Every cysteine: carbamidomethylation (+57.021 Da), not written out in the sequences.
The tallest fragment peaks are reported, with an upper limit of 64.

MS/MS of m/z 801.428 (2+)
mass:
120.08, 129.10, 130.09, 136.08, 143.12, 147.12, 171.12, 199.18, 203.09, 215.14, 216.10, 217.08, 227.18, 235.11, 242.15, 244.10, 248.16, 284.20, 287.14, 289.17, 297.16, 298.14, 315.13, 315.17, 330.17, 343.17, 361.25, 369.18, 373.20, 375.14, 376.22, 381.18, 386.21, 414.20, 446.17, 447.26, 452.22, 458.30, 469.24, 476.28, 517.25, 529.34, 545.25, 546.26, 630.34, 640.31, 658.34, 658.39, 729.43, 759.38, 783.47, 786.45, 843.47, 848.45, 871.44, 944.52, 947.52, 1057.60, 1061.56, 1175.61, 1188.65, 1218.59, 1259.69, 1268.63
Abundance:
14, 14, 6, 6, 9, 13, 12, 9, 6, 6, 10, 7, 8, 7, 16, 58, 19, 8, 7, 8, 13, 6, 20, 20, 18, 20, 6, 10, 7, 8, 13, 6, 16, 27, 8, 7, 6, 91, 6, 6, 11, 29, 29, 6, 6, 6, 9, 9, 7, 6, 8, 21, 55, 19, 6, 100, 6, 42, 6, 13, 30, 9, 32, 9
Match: GDAVAMITGGAEAPITK 99%
Monoisotopic mass: 1600.8131 Da; Intensity explained: 76%; Observed mass: 1600.841 Da; Stretches of unproven order: G1-A3
Fragment ions:
129.10,y1-18
130.09,y1-17
143.12,internal-AV-28
147.12,y1
171.12,internal-AV
203.09,internal-AM
215.14,internal-IT
216.10,a3
242.15,internal-AVA
244.10,b3
248.16,y2
287.14,internal-TGGA
298.14,internal-EAP
315.13,internal-GGAE
315.17,a4
343.17,b4
361.25,y3
369.18,internal-AEAP
373.20,internal-AVAM
386.21,a5
414.20,b5
458.30,y4
517.25,a6
529.34,y5
545.25,b6
630.34,a7
658.34,b7
658.39,y6
729.43,y7
759.38,b8
786.45,y8
843.47,y9
944.52,y10
1057.60,y11
1188.65,y12
1259.69,y13

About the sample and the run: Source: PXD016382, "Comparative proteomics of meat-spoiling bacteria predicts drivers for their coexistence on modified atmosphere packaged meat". Sample details: material: bacterial cells; medium: meat simulation medium; time: exponential growth phase. The digesting enzyme was trypsin. Fragmentation was carried out by HCD, with Q Exactive HF-X as the instrument.